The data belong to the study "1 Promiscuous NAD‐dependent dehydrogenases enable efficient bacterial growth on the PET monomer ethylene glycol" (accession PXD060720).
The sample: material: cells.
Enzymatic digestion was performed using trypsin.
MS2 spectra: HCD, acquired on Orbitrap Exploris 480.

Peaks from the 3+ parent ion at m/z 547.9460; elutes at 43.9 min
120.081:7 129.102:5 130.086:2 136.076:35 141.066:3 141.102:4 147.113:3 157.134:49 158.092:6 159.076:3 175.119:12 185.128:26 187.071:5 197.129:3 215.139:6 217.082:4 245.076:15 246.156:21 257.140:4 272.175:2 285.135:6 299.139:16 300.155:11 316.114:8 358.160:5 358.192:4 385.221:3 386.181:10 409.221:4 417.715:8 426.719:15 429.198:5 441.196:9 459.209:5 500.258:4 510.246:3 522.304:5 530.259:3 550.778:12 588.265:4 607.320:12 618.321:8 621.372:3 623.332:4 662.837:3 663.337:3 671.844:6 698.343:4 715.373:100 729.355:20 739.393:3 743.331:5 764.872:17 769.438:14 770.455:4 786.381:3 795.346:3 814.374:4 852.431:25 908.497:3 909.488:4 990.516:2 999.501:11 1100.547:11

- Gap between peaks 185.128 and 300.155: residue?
  The observed gap, 115.027, agrees with the residue mass of aspartate (D), 115.027.

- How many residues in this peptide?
  15 residues long.

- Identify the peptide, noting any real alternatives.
  LADEITFHPATAEAR (prob. 0.99)

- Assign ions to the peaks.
  175.119	y1
246.156	y2
618.321	y6
715.373	y7
358.192	y7++
852.431	y8
426.719	y8++
999.501	y9
500.258	y9++
1100.547	y10
550.778	y10++
607.320	y11++
671.844	y12++
729.355	y13++
764.872	y14++
185.128	b2
300.155	b3
429.198	b4
158.092	y1-NH3
530.259	y5-NH3
698.343	y7-NH3
417.715	y8-H2O++
662.837	y12-H2O++
157.134	a2
159.076	int. AD-CO
187.071	int. AD
197.129	int. IT-H2O
215.139	int. IT
217.082	int. DE-CO
245.076	int. DE
257.140	int. FH-CO
285.135	int. FH
316.114	int. ADE
358.160	int. DEI
386.181	int. TFH
459.209	int. DEIT
120.081	Imm-F
663.337	y12-H2O++ isotope

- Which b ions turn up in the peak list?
  b2, b3 and b4.

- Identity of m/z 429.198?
  The signal at m/z 429.198 is annotated b4: the first 4 residues (LADE), charge 1+.